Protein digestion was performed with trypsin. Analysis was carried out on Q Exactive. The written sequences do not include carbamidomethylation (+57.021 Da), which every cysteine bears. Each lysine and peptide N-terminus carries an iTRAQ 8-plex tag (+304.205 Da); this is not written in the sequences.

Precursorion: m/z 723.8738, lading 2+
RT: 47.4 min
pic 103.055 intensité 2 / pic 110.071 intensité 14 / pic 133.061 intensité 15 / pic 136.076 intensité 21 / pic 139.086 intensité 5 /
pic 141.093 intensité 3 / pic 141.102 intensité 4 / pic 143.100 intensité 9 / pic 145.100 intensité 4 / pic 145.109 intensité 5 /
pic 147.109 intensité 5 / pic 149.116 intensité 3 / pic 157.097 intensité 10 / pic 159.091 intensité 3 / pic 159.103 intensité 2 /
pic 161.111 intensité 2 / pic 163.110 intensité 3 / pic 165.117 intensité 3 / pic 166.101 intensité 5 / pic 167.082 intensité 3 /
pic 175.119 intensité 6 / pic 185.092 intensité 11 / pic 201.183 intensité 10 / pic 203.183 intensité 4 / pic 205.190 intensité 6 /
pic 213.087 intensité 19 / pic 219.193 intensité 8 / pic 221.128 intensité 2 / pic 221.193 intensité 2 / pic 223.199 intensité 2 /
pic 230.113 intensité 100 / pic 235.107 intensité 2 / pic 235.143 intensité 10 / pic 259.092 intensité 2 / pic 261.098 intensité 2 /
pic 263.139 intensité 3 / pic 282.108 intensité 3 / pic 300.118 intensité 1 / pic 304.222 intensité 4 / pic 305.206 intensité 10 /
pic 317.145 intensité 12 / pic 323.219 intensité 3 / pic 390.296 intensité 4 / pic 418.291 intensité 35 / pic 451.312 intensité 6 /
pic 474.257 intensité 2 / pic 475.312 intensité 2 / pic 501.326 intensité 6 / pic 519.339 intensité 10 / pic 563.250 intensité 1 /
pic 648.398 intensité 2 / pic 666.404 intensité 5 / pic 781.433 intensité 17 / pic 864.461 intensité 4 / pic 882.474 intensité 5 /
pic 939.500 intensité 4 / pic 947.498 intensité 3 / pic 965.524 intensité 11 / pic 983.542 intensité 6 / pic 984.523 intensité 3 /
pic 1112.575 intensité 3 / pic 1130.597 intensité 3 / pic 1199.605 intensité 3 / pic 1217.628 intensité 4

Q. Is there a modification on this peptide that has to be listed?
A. The answer is no.

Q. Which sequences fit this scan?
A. LTFDTTFSPN
Confidence in the match: 99%
Lower-ranked matches: none

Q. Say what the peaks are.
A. [(133.061, "y1"), (157.097, "int. SP-CO"), (167.082, "int. SP-H2O"), (185.092, "int. SP"), (213.087, "y2-NH3"), (230.113, "y2"), (235.107, "int. FS"), (300.118, "y3-NH3"), (317.145, "y3"), (390.296, "a1"), (418.291, "b1"), (501.326, "b2-H2O"), (519.339, "b2"), (648.398, "b3-H2O"), (666.404, "b3"), (781.433, "b4"), (864.461, "b5-H2O"), (882.474, "b5"), (965.524, "b6-H2O"), (983.542, "b6"), (1112.575, "b7-H2O"), (1130.597, "b7"), (1199.605, "b8-H2O"), (1217.628, "b8")]

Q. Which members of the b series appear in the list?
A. b1, b2, b3, b4, b5, b6, b7 and b8.

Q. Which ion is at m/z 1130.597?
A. The peak at m/z 1130.597 belongs to b7, i.e. the first 7 residues (LTFDTTF), charge 1+.

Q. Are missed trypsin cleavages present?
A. Missed cleavages: none.